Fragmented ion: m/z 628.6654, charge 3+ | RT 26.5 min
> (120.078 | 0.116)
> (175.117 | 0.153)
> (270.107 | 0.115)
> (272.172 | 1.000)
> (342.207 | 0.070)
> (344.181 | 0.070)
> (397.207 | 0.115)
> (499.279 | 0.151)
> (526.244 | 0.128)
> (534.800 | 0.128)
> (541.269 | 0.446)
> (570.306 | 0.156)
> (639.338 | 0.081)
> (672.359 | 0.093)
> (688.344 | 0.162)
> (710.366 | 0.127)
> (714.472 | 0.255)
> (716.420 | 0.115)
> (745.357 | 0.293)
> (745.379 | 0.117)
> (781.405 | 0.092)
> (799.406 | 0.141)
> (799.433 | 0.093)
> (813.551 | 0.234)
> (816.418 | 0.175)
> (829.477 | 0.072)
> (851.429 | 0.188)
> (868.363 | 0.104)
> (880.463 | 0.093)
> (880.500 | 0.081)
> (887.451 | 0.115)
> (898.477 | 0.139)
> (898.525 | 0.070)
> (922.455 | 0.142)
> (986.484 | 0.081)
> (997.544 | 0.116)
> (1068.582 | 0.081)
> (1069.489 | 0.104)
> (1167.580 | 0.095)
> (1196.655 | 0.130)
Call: EALTELAAVVAAGFPGDPR [near certain]
Modifications: none; Elemental formula: C84H134N22O27; Theoretical neutral mass: 1882.9789 Da; Precursor error: -2.4 ppm; Explained intensity: 63%; Cleavages seen: 9 of 18; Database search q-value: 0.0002; Order not shown by the fragments: E1-A8, P15-D17
Peak annotations:
> (120.078 | 0.116) <immonium F>
> (175.117 | 0.153) <y1>
> (270.107 | 0.115) <PGD internal>
> (272.172 | 1.000) <y2>
> (342.207 | 0.070) <?>
> (344.181 | 0.070) <LTE internal>
> (397.207 | 0.115) <b4-H2O>
> (499.279 | 0.151) <?>
> (526.244 | 0.128) <b5-H2O>
> (534.800 | 0.128) <?>
> (541.269 | 0.446) <y5>
> (570.306 | 0.156) <y12-NH3 2+>
> (639.338 | 0.081) <b6-H2O>
> (672.359 | 0.093) <?>
> (688.344 | 0.162) <y6>
> (710.366 | 0.127) <b7-H2O>
> (714.472 | 0.255) <?>
> (716.420 | 0.115) <?>
> (745.357 | 0.293) <y7>
> (745.379 | 0.117) <?>
> (781.405 | 0.092) <b8-H2O>
> (799.406 | 0.141) <b8>
> (799.433 | 0.093) <?>
> (813.551 | 0.234) <?>
> (816.418 | 0.175) <?>
> (829.477 | 0.072) <?>
> (851.429 | 0.188) <?>
> (868.363 | 0.104) <?>
> (880.463 | 0.093) <b9-H2O>
> (880.500 | 0.081) <?>
> (887.451 | 0.115) <y9>
> (898.477 | 0.139) <b9>
> (898.525 | 0.070) <?>
> (922.455 | 0.142) <?>
> (986.484 | 0.081) <y10>
> (997.544 | 0.116) <b10>
> (1068.582 | 0.081) <b11>
> (1069.489 | 0.104) <?>
> (1167.580 | 0.095) <?>
> (1196.655 | 0.130) <b13>

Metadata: Sauton medium cultures; culture filtrate and cell lysate separated by SDS-PAGE; 40 and 60 kDa bands excised, reduced, alkylated, in-gel trypsin digestion; nanoLC on TripleTOF 5600+ in data-dependent mode. Sample details: organism: Mycobacterium bovis BCG; medium: Sauton medium; extract: SDS-PAGE gel band, in-gel trypsin digest. Proteins were subjected to digestion with trypsin. Mass spectrometer used: TripleTOF 5600.